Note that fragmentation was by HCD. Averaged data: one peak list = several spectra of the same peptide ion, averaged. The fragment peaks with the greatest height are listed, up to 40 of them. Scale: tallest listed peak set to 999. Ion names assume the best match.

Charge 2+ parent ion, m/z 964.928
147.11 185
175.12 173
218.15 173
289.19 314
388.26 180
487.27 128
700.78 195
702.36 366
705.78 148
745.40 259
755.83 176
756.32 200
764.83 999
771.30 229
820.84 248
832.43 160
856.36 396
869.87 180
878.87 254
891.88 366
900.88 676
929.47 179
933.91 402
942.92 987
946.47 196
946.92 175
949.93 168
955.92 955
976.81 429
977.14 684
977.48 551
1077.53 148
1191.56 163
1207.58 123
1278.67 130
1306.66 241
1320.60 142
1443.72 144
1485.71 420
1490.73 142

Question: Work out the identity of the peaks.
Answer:
147.11  y_1
218.15  y_2
289.19  y_3
388.26  y_4
745.40  y_7
755.83  y_14-H2O 2+
756.32  y_14-NH3 2+
764.83  y_14 2+
832.43  y_8
946.47  y_9
955.92  prec-H2O 2+
1077.53  y_10
1191.56  y_11

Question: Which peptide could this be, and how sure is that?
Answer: ATIDGLENMNSPEMVAAK and a potassium ion in place of a proton (+37.956 Da), position not fixed by the fragments
Estimated probability: 99%
Other possibilities: none

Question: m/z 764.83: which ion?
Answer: Peak at m/z 764.83, assigned y_14 2+: the last 14 residues (GLENMNSPEMVAAK), charge 2+.

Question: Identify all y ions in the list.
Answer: y1, y2, y3, y4, y7, y8, y9, y10, y11 and y14.

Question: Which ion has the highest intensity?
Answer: The peak at m/z 764.83 belongs to y_14 2+, i.e. the last 14 residues (GLENMNSPEMVAAK), charge 2+.